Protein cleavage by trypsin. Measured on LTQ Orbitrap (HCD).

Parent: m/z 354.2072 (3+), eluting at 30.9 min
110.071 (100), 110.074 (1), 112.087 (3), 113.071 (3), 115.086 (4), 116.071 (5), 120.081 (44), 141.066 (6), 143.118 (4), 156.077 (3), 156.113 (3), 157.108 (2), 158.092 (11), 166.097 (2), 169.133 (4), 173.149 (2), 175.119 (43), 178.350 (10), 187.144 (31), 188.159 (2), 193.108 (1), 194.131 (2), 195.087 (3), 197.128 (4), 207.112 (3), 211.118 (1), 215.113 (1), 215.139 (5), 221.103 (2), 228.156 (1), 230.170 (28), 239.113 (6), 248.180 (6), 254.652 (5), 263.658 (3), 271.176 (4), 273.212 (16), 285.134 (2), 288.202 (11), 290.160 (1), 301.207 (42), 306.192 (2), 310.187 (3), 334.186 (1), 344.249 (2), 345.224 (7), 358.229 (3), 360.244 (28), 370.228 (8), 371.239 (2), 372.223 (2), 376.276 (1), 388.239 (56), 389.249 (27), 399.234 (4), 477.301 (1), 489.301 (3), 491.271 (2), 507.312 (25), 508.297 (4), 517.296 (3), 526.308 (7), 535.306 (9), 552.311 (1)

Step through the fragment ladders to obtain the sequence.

At charge 3+, a precursor m/z of 354.2072 gives a neutral mass of 1059.600 Da.

y-ion series, C-terminus onward, starting at 19.018 (water plus a proton):
y1 175.119: +156.101 = R
y2 288.202: +113.083 = L/I
y3 389.249: +101.047 = T
y4 526.308: +137.059 = H
Intact peptide (MH+) less the final y ion: 534.30 = a gap, not read here

b ions, from the N-terminus, starting at a proton (1.007):
b1 301.207: +300.200 = A with the terminal +229.16
b2 388.239: +87.032 = S
b3 535.306: +147.067 = F

matched_peptide = (tmt)-ASFHTIR; calculated_mass = 1059.603 Da. Caveat: nothing in these steps tells L from I.

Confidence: 0.98
Assigned peaks:
175.119	y1
288.202	y2
389.249	y3
526.308	y4
263.658	y4^2
301.207	b1
388.239	b2
535.306	b3
157.108	y1-H2O
158.092	y1-NH3
271.176	y2-NH3
371.239	y3-H2O
372.223	y3-NH3
508.297	y4-H2O
254.652	y4-H2O^2
370.228	b2-H2O
517.296	b3-H2O
273.212	a1
360.244	a2
507.312	a3
187.144	internal TI-CO
197.128	internal TI-H2O
211.118	internal HT-CO
215.139	internal TI
221.103	internal HT-H2O
239.113	internal HT
285.134	internal FH
110.071	imm. H
112.087	imm. R-NH3
120.081	imm. F
230.170	tag ion